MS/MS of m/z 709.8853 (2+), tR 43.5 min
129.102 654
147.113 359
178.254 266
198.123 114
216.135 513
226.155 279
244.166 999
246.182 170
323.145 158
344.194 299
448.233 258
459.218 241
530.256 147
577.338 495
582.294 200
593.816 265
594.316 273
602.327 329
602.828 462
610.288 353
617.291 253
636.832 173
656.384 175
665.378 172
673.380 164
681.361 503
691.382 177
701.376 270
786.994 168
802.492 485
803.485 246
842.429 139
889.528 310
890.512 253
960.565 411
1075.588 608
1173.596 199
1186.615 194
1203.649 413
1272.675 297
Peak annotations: 129.102 is y1-H2O, 147.113 is y1, 198.123 is b2-H2O, 216.135 is b2, 226.155 is internal PK, 246.182 is y2, 344.194 is b3, 459.218 is b4, 530.256 is b5, 577.338 is y5, 593.816 is y11-NH3^2+, 594.316 is y11-NH3^2+ 13C, 602.327 is y11^2+, 602.828 is y11^2+ 13C, 617.291 is b6, 636.832 is b12^2+, 656.384 is internal PKPYAV, 701.376 is p-NH3^2+, 802.492 is y7, 842.429 is b8, 889.528 is y8, 960.565 is y9, 1075.588 is y10, 1173.596 is b11, 1186.615 is y11-NH3, 1203.649 is y11, 1272.675 is b12
Peptide: SKQDASPKPYAVK, 0.99
PTMs: none
Elemental formula: C63H103N17O20
Precursor error: -0.3 ppm
Cleavages seen: 8 of 12
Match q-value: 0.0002
Order not fixed by the main ion series: S1-K2, P7-K8, P9-A11

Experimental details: Conditions of this sample: organism: Saccharomyces cerevisiae. Cleavage enzyme: trypsin. Fragmentation | HCD.